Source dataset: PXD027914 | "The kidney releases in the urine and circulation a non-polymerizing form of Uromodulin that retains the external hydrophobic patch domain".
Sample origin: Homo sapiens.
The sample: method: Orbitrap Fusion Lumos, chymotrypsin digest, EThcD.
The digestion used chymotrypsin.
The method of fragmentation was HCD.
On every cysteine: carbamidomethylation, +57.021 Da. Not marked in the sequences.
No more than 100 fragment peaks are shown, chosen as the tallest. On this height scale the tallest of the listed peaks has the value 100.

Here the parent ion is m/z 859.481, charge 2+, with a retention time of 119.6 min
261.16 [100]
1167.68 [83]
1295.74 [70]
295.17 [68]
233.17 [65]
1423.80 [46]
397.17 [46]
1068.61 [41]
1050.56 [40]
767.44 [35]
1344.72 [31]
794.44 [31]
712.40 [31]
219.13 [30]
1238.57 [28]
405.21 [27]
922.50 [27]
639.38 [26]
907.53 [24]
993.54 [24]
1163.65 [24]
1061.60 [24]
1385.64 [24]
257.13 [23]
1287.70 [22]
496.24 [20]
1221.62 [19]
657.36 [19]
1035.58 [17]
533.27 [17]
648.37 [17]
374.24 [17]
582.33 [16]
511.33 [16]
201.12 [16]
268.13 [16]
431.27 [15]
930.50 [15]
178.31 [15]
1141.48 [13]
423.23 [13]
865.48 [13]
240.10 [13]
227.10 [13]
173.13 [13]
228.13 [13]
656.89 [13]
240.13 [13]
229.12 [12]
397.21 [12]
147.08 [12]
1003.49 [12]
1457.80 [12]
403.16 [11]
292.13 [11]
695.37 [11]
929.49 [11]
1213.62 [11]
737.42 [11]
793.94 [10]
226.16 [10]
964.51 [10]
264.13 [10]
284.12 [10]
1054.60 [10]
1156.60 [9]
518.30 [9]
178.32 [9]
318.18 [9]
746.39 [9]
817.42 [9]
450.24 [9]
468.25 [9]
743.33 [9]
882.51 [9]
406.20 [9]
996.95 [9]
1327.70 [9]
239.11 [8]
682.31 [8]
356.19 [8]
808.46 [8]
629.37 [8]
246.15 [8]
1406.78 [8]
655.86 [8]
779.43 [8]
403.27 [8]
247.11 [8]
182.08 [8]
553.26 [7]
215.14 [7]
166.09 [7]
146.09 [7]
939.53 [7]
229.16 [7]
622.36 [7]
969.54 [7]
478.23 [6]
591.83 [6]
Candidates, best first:
1. IFLGPEPKSVVQQYL (confidence 99%)
Formula: C82H128N18O22
Monoisotopic mass: 1716.9451 Da
Matched intensity: 53%
Bond coverage: 11 of 14
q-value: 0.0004
Order not fixed by the main ion series: I1-F2, P5-E6, P7-K8
Annotated peaks:
mz,ion
295.17,y2
423.23,y3
1061.60,y9
1287.70,y11
1344.72,y12
1457.80,y13
261.16,b2
374.24,b3
431.27,b4
657.36,b6
882.51,b8
969.54,b9
1068.61,b10
1167.68,b11
1295.74,b12
648.37,b12 2+
1423.80,b13
712.40,b13 2+
793.94,b14 2+
405.21,y3-H2O
406.20,y3-NH3
533.27,y4-H2O
1327.70,y12-NH3
865.48,b8-NH3
1406.78,b13-NH3
233.17,a2
403.27,a4
629.37,a6
226.16,internal-PK
227.10,internal-PE
228.13,internal-VQ
257.13,internal-QQ
264.13,internal-QY-CO
284.12,internal-GPE
292.13,internal-QY
318.18,internal-FLG
356.19,internal-VQQ
397.21,internal-LGPE
511.33,internal-PKSVV
639.38,internal-PKSVVQ